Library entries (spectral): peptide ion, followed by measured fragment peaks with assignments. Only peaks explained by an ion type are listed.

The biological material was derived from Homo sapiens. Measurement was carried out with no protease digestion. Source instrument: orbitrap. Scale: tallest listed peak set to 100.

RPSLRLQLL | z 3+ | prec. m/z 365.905
84.05 4 Imm-Q-NH3
86.10 53 Imm-L/I
132.10 19 y1
362.24 4 b6^2+
610.38 11 b5
695.47 4 a6
723.46 2 b6
823.53 37 a7
834.49 6 b7-NH3
851.52 90 b7
936.61 100 a8
947.58 2 b8-NH3
964.61 11 b8
Assignment confidence: 0.99